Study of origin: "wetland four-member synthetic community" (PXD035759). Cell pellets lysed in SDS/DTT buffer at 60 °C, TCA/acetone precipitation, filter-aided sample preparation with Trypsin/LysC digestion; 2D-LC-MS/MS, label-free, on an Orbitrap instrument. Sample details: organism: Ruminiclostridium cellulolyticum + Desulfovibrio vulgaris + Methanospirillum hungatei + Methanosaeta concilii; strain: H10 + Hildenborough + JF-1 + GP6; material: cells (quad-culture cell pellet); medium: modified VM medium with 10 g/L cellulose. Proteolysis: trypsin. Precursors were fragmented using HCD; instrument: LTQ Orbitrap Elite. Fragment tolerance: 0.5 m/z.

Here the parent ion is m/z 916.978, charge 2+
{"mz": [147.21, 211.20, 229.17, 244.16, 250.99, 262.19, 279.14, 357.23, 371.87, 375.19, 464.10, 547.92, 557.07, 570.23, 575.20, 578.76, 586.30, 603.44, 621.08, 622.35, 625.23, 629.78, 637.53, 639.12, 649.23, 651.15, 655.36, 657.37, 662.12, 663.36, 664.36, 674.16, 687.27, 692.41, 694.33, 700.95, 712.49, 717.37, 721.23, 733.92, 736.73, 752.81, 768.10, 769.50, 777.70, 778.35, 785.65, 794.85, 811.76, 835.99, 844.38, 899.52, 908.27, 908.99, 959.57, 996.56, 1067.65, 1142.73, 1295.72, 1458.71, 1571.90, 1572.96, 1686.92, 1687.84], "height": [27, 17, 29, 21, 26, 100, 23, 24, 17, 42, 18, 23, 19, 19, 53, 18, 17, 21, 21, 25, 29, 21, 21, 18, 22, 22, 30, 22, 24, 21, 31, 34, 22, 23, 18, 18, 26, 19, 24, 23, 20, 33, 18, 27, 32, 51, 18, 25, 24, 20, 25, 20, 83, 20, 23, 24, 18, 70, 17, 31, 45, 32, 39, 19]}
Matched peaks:
147.21  y1
244.16  y2-H2O
262.19  y2
279.14  b2
357.23  y3-H2O
375.19  y3
575.20  y5
603.44  b5-NH3
664.36  y12++
712.49  y13-H2O++
778.35  y14++
908.27  precursor-H2O++
1142.73  y10
1458.71  b13
1571.90  b14
1572.96  b14 isotope
1686.92  b15
1687.84  b15 isotope
Matches:
1) YDLNNAPNRLSSLIDK (firm, 99%)
PTMs: none; Molecular formula: C79H129N23O27; Calculated mass: 1831.9428 Da; Backbone bonds with an ion: 7 of 15; Protein match: cellulase (Ccel_2395, B8I5J2); Protein's organism: Ruminiclostridium cellulolyticum